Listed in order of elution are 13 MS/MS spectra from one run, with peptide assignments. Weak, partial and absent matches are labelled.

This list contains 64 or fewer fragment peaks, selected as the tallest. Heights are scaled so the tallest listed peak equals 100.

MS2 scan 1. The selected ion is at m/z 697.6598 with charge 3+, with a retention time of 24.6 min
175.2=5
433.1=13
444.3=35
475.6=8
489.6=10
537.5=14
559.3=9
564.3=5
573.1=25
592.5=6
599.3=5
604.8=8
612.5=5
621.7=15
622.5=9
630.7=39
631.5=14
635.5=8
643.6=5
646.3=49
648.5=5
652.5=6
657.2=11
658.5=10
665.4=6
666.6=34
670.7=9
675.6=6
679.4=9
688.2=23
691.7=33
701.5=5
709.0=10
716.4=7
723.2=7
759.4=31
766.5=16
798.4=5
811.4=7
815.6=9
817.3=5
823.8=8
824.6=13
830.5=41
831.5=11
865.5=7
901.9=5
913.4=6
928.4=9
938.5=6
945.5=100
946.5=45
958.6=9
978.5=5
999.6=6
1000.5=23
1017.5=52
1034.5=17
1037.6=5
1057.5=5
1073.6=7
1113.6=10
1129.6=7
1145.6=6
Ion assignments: 175.2 y1+, 444.3 y4+, 559.3 y5+, 646.3 y6+, 759.4 y7+, 830.5 y8+, 945.5 y9+, 1073.6 y10+, 537.5 y10++, 573.1 y11++, 688.2 y13++, 716.4 b6+, 1017.5 b9+, 1145.6 b10+, 666.6 b12++, 723.2 b13++, 766.5 b14++, 823.8 b15++, 958.6 b18++, 599.3 b5-H2O+, 999.6 b9-H2O+, 1000.5 b9-NH3+, 630.7 b11++ or y12++, 928.4 b8-H2O+ or y9-NH3+, 691.7 prec-H2O+++
Top candidate: ETRETVDDAKDAISDGPDR picked at isotope +1
Estimated probability: 99%
Close rivals: none in contention
Theoretical neutral mass: 2088.9560 Da
Matched intensity: 63%
Cleavages seen: 10 of 18
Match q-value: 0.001

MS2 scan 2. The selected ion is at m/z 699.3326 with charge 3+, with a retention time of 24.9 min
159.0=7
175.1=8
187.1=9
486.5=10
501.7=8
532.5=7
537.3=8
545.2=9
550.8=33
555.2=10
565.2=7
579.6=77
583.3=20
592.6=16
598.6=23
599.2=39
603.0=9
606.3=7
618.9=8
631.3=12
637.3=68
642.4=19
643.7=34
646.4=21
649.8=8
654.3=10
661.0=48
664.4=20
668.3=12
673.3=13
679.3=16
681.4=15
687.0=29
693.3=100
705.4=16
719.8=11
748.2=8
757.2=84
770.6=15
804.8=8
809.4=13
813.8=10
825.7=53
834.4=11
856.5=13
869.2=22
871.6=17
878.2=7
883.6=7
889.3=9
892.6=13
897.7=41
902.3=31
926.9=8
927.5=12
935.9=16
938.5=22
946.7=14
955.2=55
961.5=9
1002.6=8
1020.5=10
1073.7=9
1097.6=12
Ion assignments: 175.1 y1+, 486.5 y4+, 902.3 y8+, 579.6 y10++, 643.7 y11++, 757.2 y13++, 825.7 y14++, 550.8 y14+++, 869.2 y15++, 897.7 y16++, 955.2 y17++, 637.3 y17+++, 661.0 y18+++, 187.1 b2+, 583.3 b6+, 809.4 b8+, 938.5 b9+, 705.4 b13++, 537.3 b15+++, 892.6 b17++, 748.2 y13-H2O++, 565.2 b6-H2O+, 883.6 b17-H2O++, 159.0 a2+, 668.3 y6-H2O+ or a7+, 693.3 prec-H2O+++
Top candidate: DADGSHLIEVRTDAESSHR picked at isotope +1
Estimated probability: 99%
Close rivals: none in contention
Theoretical neutral mass: 2093.9726 Da
Matched intensity: 62%
Cleavages seen: 13 of 18
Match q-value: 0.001

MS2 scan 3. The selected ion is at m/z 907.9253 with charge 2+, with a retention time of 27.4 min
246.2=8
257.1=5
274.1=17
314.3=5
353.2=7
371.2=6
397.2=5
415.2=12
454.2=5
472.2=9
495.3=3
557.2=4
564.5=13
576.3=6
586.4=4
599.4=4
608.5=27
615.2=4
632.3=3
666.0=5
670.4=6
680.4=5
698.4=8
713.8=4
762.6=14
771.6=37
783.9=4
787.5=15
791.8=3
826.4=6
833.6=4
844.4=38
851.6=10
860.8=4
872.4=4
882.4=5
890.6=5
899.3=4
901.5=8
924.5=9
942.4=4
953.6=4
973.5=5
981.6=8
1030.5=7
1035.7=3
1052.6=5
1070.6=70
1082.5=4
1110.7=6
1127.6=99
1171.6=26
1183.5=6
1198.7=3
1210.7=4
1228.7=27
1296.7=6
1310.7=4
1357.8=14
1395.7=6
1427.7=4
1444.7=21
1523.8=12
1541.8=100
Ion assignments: 576.3 y5+, 787.5 y7+, 844.4 y8+, 1030.5 y9+, 1127.6 y10+, 564.5 y10++, 1228.7 y11+, 1357.8 y12+, 1444.7 y13+, 1541.8 y14+, 771.6 y14++, 851.6 y15++, 274.1 b2+, 371.2 b3+, 1110.7 y10-NH3+, 1210.7 y11-H2O+, 1427.7 y13-NH3+, 1523.8 y14-H2O+, 762.6 y14-H2O++, 257.1 b2-NH3+, 353.2 b3-H2O+, 670.4 b6-H2O+, 953.6 b8-H2O+
Top candidate: IC(cam)PSETPE(cam)GPNC(cam)GLVK
Estimated probability: 70%
Close rivals: none in contention

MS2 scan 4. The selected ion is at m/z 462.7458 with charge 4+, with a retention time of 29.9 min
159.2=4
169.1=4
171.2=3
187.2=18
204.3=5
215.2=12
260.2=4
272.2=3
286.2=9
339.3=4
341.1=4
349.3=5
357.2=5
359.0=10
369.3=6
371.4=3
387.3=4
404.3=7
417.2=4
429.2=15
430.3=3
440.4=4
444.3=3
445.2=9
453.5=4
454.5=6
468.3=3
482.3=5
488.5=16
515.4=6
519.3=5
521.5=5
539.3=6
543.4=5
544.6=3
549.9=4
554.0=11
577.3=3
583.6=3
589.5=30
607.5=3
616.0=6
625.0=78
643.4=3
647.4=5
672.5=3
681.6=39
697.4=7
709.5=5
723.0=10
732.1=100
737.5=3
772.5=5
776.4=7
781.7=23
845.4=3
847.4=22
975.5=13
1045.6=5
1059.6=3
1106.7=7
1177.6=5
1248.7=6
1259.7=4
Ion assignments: 204.3 y2+, 404.3 y4+, 519.3 y5+, 260.2 y5++, 647.4 y6+, 776.4 y7+, 847.4 y8+, 975.5 y9+, 488.5 y9++, 1106.7 y10+, 554.0 y10++, 1177.6 y11+, 589.5 y11++, 1248.7 y12+, 625.0 y12++, 681.6 y13++, 732.1 y14++, 781.7 y15++, 215.2 b2+, 286.2 b3+, 357.2 a4+, 187.2 a2+ or y2-NH3+
Top candidate: VDAVTLAAMKAEKDAEGK picked at isotope +1
Estimated probability: 99%
Close rivals: none in contention
Theoretical neutral mass: 1845.9506 Da
Matched intensity: 68%
Cleavages seen: 14 of 17
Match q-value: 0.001

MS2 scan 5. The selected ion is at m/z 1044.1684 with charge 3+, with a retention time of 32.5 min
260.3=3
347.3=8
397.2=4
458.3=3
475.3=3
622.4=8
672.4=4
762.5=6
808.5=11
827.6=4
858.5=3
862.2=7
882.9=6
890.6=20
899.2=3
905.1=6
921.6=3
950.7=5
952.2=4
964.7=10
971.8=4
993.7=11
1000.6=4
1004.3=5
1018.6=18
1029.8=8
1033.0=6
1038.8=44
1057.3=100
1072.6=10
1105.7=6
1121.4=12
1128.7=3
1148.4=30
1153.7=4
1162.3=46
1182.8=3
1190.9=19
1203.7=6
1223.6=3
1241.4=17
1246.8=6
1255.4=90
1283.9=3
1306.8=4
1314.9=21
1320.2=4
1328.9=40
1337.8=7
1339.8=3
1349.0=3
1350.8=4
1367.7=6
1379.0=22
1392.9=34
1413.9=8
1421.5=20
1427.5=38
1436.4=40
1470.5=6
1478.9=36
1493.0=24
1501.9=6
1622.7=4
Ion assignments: 260.3 y2+, 347.3 y3+, 475.3 y4+, 622.4 y5+, 808.5 y7+, 921.6 y8+, 1018.6 y9+, 1203.7 y11+, 1350.8 y12+, 1478.9 y13+, 1004.3 y17++, 1121.4 y19++, 1421.5 y24++, 890.6 b8+, 1367.7 b12+, 762.5 b13++, 964.7 b16++, 1057.3 b18++, 1105.7 b19++, 1162.3 b20++, 1190.9 b21++, 1255.4 b22++, 1328.9 b23++, 1392.9 b24++, 1436.4 b25++, 1493.0 b26++, 458.3 y4-NH3+, 1000.6 y9-H2O+, 1128.7 y10-H2O+, 1427.5 b25-H2O++
Top candidate: AAFEEARDYAGE(cam)REQFGQPIGEFQSIK
Estimated probability: 30%
Close rivals: AAFE(cam)EARDYAGEREQFGQPIGEFQSIK [20%]; AAFEEARD(cam)YAGEREQFGQPIGEFQSIK [10%]; AAFEE(cam)ARDYAGEREQFGQPIGEFQSIK [10%]

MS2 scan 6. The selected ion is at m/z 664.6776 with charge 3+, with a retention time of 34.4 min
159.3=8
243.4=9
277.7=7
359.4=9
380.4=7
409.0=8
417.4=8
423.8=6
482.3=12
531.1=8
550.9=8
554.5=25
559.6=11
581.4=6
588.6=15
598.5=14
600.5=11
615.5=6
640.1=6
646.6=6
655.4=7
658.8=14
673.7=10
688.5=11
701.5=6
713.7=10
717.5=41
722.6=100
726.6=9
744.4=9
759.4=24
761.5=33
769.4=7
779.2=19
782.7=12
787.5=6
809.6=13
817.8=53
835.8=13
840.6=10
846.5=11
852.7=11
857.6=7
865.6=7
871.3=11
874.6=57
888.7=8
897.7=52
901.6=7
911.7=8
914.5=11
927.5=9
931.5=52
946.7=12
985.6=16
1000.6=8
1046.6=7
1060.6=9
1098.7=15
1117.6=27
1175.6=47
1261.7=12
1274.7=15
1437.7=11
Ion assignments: 417.4 y3+, 554.5 y4+, 277.7 y4++, 717.5 y5+, 359.4 y5++, 409.0 y6++, 931.5 y7+, 1117.6 y8+, 559.6 y8++, 598.5 b5+, 761.5 b6+, 874.6 b7+, 1060.6 b8+, 531.1 b8++, 1175.6 b9+, 588.6 b9++, 1274.7 b10+, 1437.7 b11+, 852.7 b13++, 914.5 y7-NH3+, 688.5 y10-H2O++, 380.4 b3-H2O+, 581.4 b5-NH3+, 744.4 b6-NH3+, 857.6 b7-NH3+, 658.8 prec-H2O+++, 159.3 W immonium
Top candidate: IQRAEYLWDVYHELR picked at isotope +1
Estimated probability: 99%
Close rivals: none in contention
Theoretical neutral mass: 1990.0061 Da
Matched intensity: 47%
Cleavages seen: 9 of 14
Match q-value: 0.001

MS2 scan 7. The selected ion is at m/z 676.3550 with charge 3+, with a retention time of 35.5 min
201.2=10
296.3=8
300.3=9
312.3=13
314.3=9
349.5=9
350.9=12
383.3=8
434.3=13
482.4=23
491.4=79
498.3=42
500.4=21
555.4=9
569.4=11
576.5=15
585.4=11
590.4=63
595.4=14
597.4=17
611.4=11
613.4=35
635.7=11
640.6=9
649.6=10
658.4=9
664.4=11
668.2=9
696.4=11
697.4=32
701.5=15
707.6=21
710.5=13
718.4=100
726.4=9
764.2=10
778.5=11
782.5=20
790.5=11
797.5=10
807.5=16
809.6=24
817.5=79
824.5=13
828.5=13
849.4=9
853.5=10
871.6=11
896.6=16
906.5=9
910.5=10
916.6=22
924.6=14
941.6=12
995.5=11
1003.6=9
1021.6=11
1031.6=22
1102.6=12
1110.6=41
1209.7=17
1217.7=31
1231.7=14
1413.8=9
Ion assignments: 434.3 y4+, 491.4 y5+, 590.4 y6+, 718.4 y7+, 817.5 y8+, 916.6 y9+, 1031.6 y10+, 1102.6 y11+, 1217.7 y12+, 1413.8 y14+, 707.6 y14++, 764.2 y15++, 201.2 b2+, 314.3 b3+, 500.4 b5+, 613.4 b6+, 710.5 b7+, 809.6 b8+, 924.6 b9+, 995.5 b10+, 498.3 b10++, 1110.6 b11+, 1209.7 b12+, 701.5 y7-NH3+, 296.3 b3-H2O+, 595.4 b6-H2O+, 906.5 b9-H2O+, 585.4 a6+
Top candidate: EAIADLPVDADVVQVGSTAR picked at isotope +1
Estimated probability: 99%
Close rivals: none in contention
Theoretical neutral mass: 2025.0378 Da
Matched intensity: 63%
Cleavages seen: 14 of 19
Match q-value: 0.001

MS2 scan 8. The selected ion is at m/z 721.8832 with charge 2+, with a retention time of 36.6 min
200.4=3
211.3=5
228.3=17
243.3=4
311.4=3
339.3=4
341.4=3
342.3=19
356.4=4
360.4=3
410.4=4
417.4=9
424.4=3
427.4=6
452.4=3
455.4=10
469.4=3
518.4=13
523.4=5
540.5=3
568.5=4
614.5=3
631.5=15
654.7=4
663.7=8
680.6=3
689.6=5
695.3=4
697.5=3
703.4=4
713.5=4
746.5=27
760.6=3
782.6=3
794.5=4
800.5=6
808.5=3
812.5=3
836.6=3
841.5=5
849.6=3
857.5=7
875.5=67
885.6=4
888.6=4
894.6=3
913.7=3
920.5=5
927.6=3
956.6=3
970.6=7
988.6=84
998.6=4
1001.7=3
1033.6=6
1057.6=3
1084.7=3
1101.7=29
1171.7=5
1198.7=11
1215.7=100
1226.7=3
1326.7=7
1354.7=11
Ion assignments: -
Top candidate: not identified

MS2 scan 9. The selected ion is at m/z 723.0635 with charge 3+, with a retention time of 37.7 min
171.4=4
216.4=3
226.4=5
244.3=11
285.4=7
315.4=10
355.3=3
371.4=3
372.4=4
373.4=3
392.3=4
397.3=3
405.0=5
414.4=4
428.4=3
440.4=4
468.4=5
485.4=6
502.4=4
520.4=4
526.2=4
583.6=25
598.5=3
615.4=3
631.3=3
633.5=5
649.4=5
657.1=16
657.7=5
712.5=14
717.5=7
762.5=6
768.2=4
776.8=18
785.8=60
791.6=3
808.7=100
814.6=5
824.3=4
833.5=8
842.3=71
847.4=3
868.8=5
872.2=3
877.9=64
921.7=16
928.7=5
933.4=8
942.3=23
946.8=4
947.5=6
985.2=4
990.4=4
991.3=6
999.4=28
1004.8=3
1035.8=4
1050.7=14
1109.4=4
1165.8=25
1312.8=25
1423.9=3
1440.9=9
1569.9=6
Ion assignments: 808.7 y7+, 405.0 y7++, 921.7 y8+, 1050.7 y9+, 1165.8 y10+, 583.6 y10++, 1312.8 y11+, 657.1 y11++, 1440.9 y12+, 1569.9 y13+, 785.8 y13++, 842.3 y14++, 877.9 y15++, 942.3 y16++, 999.4 y17++, 414.4 b4+, 485.4 b5+, 598.5 b6+, 947.5 b17++, 355.3 y3-H2O+, 1423.9 y12-NH3+, 933.4 y16-H2O++, 397.3 b4-NH3+, 468.4 b5-NH3+, 776.8 y13-H2O++ or y13-NH3++
Top candidate: GINEALEQFDEIPK(me)PVVVR
Estimated probability: 75%
Close rivals: none in contention

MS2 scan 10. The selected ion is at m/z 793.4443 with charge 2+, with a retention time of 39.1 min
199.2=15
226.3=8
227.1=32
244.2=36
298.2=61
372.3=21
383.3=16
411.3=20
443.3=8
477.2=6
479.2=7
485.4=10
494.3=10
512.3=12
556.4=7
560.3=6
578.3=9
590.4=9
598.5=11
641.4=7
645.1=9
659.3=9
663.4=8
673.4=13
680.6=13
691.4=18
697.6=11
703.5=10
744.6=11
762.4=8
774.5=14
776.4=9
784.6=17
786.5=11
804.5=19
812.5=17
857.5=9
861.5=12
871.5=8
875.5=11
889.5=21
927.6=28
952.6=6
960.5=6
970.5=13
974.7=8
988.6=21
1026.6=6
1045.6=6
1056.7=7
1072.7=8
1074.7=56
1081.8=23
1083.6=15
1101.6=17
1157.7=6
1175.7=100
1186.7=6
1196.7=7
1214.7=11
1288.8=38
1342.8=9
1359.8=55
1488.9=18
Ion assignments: 244.2 y2+, 372.3 y3+, 485.4 y4+, 598.5 y5+, 697.6 y6+, 812.5 y7+, 927.6 y8+, 1074.7 y9+, 1175.7 y10+, 1288.8 y11+, 645.1 y11++, 1359.8 y12+, 680.6 y12++, 1488.9 y13+, 227.1 b2+, 298.2 b3+, 411.3 b4+, 512.3 b5+, 659.3 b6+, 774.5 b7+, 889.5 b8+, 988.6 b9+, 1101.6 b10+, 1214.7 b11+, 1342.8 b12+, 226.3 y2-H2O+, 1056.7 y9-H2O+, 1157.7 y10-H2O+, 494.3 b5-H2O+, 641.4 b6-H2O+, 871.5 b8-H2O+, 970.5 b9-H2O+, 1083.6 b10-H2O+, 1196.7 b11-H2O+, 199.2 a2+, 383.3 a4+, 960.5 a9+, 1186.7 a11+, 784.6 prec-H2O++
Top candidate: PEALTFDDVLLKPK
Estimated probability: 99%
Close rivals: none in contention
Theoretical neutral mass: 1584.8763 Da
Matched intensity: 76%
Cleavages seen: 12 of 13
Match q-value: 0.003
Peptide ends: one end was not made by the enzyme

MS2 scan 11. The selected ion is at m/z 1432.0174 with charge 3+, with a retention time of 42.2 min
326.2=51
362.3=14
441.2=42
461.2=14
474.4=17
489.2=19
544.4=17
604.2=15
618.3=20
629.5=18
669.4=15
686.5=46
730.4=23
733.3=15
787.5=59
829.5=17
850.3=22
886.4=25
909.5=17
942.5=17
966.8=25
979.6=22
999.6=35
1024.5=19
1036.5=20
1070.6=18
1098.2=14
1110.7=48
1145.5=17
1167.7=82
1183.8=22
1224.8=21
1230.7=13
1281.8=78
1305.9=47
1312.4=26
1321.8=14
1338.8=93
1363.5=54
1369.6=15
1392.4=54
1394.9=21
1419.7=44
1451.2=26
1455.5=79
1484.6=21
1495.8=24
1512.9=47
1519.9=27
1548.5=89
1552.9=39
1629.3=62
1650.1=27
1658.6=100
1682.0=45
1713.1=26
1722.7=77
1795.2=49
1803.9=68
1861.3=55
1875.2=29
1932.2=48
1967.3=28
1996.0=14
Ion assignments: 474.4 y3+, 686.5 y5+, 787.5 y6+, 886.4 y7+, 999.6 y8+, 1070.6 y9+, 1167.7 y10+, 1281.8 y11+, 1338.8 y12+, 1552.9 y14+, 1682.0 y15+, 1795.2 y16+, 1932.2 y17+, 966.8 y17++, 1183.8 y21++, 1305.9 y23++, 1363.5 y24++, 909.5 y24+++, 1419.7 y25++, 1455.5 y26++, 1512.9 y27++, 1548.5 y28++, 1658.6 y30++, 1722.7 y31++, 1967.3 y35++, 362.3 b3+, 979.6 b8+, 1036.5 b9+, 1321.8 y12-NH3+, 544.4 a5+, 669.4 y5-NH3+ or b6-H2O+
Top candidate: FVDPLDYEGYADAIDEDTAYVHLETIGNPALVTPDIE(cam)R
Estimated probability: 60%
Close rivals: FVDPLDYEGYADAIDEDTAYVHLETIGNPALVTPD(cam)IER [10%]

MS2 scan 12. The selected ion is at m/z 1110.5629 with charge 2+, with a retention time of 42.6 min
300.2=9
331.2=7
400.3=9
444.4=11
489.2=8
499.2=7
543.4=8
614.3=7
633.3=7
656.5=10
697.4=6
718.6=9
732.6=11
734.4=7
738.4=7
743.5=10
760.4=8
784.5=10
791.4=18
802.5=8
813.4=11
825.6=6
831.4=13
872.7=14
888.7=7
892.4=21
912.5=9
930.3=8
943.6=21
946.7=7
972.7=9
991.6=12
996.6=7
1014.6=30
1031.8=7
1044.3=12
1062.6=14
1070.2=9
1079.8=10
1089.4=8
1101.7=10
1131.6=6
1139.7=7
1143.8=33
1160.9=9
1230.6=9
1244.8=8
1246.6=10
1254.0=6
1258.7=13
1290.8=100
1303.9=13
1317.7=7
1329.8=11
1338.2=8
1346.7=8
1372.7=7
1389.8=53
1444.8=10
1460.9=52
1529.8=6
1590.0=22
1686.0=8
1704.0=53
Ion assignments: 331.2 y3+, 444.4 y4+, 543.4 y5+, 656.5 y6+, 872.7 y8+, 943.6 y9+, 1014.6 y10+, 1143.8 y11+, 1290.8 y12+, 1389.8 y13+, 1460.9 y14+, 1590.0 y15+, 1704.0 y16+, 760.4 b7+, 831.4 b8+, 996.6 y10-H2O+, 1372.7 y13-NH3+, 1686.0 y16-H2O+, 400.3 b4-H2O+, 499.2 b5-H2O+, 614.3 b6-NH3+, 743.5 b7-NH3+, 813.4 b8-H2O+, 912.5 b9-H2O+, 489.2 a5+, 1101.7 prec-H2O++
Top candidate: SGTD(cam)VNEAVFEAASELVIVGR
Estimated probability: 60%
Close rivals: none in contention

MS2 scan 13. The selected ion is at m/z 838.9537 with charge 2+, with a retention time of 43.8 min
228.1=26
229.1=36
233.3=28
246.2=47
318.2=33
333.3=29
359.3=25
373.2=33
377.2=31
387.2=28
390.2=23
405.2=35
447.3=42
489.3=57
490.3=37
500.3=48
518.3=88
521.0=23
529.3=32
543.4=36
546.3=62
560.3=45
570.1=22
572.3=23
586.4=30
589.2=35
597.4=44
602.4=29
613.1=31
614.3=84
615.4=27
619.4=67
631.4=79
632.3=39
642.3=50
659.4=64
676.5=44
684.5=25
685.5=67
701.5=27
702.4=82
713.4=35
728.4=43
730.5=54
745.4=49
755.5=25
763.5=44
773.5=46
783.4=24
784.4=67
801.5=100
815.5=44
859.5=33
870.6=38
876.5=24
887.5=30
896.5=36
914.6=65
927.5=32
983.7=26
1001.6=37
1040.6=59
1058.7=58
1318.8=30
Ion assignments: 246.2 y2+, 359.3 y3+, 619.4 y5+, 676.5 y6+, 763.5 y7+, 876.5 y8+, 546.3 b5+, 659.4 b6+, 730.5 b7+, 801.5 b8+, 914.6 b9+, 1001.6 b10+, 1058.7 b11+, 1318.8 b13+, 228.1 y2-H2O+, 602.4 y5-NH3+, 529.3 b5-NH3+, 642.3 b6-NH3+, 713.4 b7-NH3+, 783.4 b8-H2O+, 983.7 b10-H2O+, 1040.6 b11-H2O+, 390.2 a4+
Top candidate: VNGFQIAAISGPYLNL
Estimated probability: 99%
Close rivals: none in contention
Theoretical neutral mass: 1675.8934 Da
Matched intensity: 38%
Cleavages seen: 9 of 15
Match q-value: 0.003
Peptide ends: one end was not made by the enzyme

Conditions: Recorded for this sample: run type: fraction series; organism: Candidatus Nanohaloarchaeum antarcticus with Halorubrum lacusprofundi (enrichment co-culture); material: cells (whole cell protein extract); extract: SDS-PAGE gel slice, in-gel trypsin digest; fraction: gel slice 52-95 kDa. Enzyme used for proteolysis: trypsin. The measurements were made on Orbitrap Fusion Lumos. Expect fragment mass errors of up to 0.5 m/z.